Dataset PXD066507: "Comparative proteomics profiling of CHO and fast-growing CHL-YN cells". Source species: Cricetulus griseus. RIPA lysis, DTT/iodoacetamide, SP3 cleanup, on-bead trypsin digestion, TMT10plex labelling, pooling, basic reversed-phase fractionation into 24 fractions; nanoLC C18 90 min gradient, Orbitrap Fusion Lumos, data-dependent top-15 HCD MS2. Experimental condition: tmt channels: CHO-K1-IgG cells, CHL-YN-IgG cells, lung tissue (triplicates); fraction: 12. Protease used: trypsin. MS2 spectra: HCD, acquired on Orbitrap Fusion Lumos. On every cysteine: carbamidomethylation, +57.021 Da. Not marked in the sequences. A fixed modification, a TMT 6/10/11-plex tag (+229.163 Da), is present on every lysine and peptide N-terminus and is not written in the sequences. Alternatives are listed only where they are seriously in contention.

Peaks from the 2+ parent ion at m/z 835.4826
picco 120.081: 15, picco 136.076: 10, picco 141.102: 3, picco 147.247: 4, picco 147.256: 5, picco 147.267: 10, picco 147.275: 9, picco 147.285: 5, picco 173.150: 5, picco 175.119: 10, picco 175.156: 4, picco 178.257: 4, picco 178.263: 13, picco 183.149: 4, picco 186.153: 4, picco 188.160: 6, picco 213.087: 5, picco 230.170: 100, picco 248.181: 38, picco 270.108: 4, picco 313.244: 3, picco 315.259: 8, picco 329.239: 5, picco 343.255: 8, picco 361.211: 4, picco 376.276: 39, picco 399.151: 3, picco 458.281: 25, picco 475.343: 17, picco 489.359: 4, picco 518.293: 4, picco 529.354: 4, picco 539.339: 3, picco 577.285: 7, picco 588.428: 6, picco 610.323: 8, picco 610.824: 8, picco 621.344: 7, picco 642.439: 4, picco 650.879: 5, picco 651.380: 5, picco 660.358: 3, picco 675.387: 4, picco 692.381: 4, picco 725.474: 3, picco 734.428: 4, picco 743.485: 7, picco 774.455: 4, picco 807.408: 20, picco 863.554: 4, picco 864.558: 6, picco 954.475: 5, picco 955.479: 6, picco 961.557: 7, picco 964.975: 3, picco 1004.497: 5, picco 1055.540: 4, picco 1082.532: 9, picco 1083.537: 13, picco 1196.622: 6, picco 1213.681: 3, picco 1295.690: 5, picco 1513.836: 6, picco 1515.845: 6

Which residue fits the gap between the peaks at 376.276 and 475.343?
Gap of 99.067 observed, consistent with residue mass 99.068 for valine (V).

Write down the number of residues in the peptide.
Its length is 10 residues.

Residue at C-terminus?
The residue is lysine (K).

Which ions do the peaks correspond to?
376.276: y1, 475.343: y2, 588.428: y3, 863.554: y5, 343.255: b1, 458.281: b2, 621.344: b3, 692.381: b4, 807.408: b5, 954.475: b6, 1082.532: b7, 961.557: y6-NH3, 315.259: a1, 120.081: Imm-F, 136.076: Imm-Y, 230.170: whole tag, 955.479: b6 isotope

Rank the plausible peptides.
#1 LDYADFQIVK (confidence 0.99)

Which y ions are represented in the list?
y1, y2, y3 and y5.

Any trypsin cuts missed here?
Missed sites: 0.